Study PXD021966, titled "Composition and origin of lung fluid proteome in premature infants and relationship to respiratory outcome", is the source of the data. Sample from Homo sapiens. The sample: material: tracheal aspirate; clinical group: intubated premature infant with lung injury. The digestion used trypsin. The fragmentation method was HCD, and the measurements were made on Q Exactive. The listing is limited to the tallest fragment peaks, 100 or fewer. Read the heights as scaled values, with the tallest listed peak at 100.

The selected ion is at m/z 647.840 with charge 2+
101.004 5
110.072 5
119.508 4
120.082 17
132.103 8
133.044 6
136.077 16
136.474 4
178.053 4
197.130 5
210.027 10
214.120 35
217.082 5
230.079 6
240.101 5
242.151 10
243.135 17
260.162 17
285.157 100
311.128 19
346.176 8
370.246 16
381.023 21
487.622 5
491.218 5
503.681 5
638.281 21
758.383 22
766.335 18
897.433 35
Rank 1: VNAIPFTYEQL
Confidence: 0.99
Modifications: none
Elemental formula: C61H91N13O18
Monoisotopic mass: 1293.6605 Da
Backbone bonds with an ion: 5 of 10
Source protein: Mesothelin (MSLN, Q13421)
Protein's organism: Homo sapiens
Observed mass: 1293.665 Da
Identified fragments:
132.103 → y1
260.162 → y2
897.433 → y7
214.120 → b2
285.157 → b3
242.151 → y2-H2O
243.135 → y2-NH3
346.176 → int. PFT
638.281 → int. PFTYE
120.082 → imm(F)
136.077 → imm(Y)